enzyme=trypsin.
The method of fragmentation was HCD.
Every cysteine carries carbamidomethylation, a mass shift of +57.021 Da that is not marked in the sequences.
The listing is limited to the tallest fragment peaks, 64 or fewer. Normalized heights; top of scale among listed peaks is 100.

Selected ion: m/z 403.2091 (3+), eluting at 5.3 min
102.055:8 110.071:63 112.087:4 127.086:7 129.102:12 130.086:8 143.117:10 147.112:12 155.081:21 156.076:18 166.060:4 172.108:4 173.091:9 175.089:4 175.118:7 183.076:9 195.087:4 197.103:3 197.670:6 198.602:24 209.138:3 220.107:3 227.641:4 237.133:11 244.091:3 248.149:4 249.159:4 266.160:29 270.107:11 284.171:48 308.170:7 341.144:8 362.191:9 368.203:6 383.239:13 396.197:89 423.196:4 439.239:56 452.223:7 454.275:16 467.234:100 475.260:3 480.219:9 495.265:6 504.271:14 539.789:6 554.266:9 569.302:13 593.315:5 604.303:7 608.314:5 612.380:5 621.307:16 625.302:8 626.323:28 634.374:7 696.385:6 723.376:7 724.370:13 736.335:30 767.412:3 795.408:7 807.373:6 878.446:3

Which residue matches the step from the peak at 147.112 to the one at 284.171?
The distance between the peaks is 137.059, which fits the residue mass of histidine (H), 137.059.

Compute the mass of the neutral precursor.
Take the m/z, subtract 1.00728, multiply what remains by 3, and you get 1206.605 Da.

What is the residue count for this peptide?
12 amino acid residues.

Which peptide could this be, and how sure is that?
EAGRAPGDAVHK
P(correct): 0.99
Other candidates: none found

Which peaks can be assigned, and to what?
102.055 = a1, 110.071 = Imm-H, 112.087 = Imm-R-17, 127.086 = internal-PG-28, 129.102 = y1-18, 130.086 = y1-17, 147.112 = y1, 155.081 = internal-PG, 173.091 = a2, 183.076 = b2-18, 198.602 = b4-18^2, 209.138 = internal-VH-28, 227.641 = y4^2, 237.133 = internal-VH, 244.091 = internal-GDA, 266.160 = y2-18, 270.107 = internal-PGD, 284.171 = y2, 308.170 = internal-AVH, 341.144 = internal-APGD, 362.191 = y7^2, 383.239 = y3, 396.197 = b4-18, 423.196 = internal-DAVH, 454.275 = y4, 467.234 = b5-18, 495.265 = y10-18^2, 504.271 = y10^2, 539.789 = y11^2, 569.302 = y5, 608.314 = y6-18, 621.307 = b7-18, 626.323 = y6, 723.376 = y7, 736.335 = b8-18, 807.373 = b9-18

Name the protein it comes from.
Mothers against decapentaplegic homolog 4 (SMAD4, Q13485), residues 417 to 428.

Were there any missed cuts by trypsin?
The count is 1, after R4.